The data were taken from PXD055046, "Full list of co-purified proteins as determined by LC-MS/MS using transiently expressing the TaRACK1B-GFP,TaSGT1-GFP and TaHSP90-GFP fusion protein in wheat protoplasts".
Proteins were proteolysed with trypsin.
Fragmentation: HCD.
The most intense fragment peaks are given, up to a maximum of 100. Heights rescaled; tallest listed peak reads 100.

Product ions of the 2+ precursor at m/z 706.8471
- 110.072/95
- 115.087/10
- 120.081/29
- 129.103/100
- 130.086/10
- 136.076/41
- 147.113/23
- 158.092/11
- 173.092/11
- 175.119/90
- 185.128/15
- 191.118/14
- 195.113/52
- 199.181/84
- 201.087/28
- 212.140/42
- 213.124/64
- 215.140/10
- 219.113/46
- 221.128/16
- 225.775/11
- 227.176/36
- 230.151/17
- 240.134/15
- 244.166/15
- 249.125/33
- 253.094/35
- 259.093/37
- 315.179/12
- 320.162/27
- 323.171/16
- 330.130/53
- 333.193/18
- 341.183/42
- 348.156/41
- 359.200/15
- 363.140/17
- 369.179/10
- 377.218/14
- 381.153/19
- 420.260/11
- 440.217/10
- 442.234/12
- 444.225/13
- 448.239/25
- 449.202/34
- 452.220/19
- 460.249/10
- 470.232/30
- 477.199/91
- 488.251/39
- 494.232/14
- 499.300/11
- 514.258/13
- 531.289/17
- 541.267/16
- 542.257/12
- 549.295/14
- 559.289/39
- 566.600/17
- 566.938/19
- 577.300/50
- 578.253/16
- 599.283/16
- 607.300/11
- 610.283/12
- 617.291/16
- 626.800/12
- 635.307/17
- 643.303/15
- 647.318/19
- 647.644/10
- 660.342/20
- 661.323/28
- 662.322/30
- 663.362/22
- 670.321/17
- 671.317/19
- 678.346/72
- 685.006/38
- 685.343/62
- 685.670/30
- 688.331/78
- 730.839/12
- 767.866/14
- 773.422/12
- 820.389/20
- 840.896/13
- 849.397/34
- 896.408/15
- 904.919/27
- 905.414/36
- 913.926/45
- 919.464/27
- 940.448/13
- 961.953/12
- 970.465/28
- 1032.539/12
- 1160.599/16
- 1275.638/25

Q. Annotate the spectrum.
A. 175.119 y(1), 448.239 y(3), 820.389 y(7), 919.464 y(8), 1032.539 y(9), 1160.599 y(10), 1275.638 y(11), 253.094 b(2), 381.153 b(3), 494.232 b(4), 369.179 b(7)++, 158.092 y(1)-NH3, 363.140 b(3)-H2O, 662.322 b(6)-H2O, 110.072 imm. H

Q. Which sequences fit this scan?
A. HDQIVSGIDWSR (99%)

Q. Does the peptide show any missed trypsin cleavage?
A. Count: 0.